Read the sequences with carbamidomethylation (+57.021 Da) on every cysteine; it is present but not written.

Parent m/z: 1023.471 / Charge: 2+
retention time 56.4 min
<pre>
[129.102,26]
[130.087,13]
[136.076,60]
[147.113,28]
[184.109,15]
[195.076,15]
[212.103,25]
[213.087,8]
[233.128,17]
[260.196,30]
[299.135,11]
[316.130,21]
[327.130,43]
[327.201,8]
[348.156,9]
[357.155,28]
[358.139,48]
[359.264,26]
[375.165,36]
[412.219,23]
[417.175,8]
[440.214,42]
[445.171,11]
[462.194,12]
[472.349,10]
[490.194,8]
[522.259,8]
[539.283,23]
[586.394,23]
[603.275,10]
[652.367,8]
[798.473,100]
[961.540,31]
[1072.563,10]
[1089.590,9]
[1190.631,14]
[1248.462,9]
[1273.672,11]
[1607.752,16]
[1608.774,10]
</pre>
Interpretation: NPYSSCM[Oxidation]TQYPDNIVLK
ID confidence: 0.99
Other possibilities: none found
Modified residues: oxidation on M7
Chemical formula: C88H136N22O30S2
Matched intensity: 86%
Bonds covered: 12 of 16
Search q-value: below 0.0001
Neutral mass: 2044.927 Da
Order not shown by the fragments: N1-P2, S5-M7, P11-D12
Assigned peaks: 129.10: y1-H2O, 130.09: y1-NH3, 136.08: imm(Y), 147.11: y1, 184.11: a2, 195.08: b2-NH3, 212.10: b2, 213.09: internal PD, 260.20: y2, 327.13: internal PDN, 327.20: internal NIV, 348.16: internal PYS, 357.16: b3-H2O, 358.14: b3-NH3, 359.26: y3, 375.17: b3, 440.21: internal PDNI, 445.17: b4-NH3, 462.19: b4, 472.35: y4, 490.19: internal YPDN, 539.28: internal PDNIV, 586.39: y5, 652.37: internal PDNIVL, 798.47: y7, 961.54: y8, 1072.56: y9-NH3, 1089.59: y9, 1190.63: y10, 1248.46: b10, 1273.67: y11-CH4SO

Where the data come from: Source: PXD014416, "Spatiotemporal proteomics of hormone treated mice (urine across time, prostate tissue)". Source species: Mus musculus. Sample details: material: prostate; treatment: untreated; time: 8 weeks. Peptides were produced with trypsin as the protease. Run on Q Exactive, fragmented with HCD.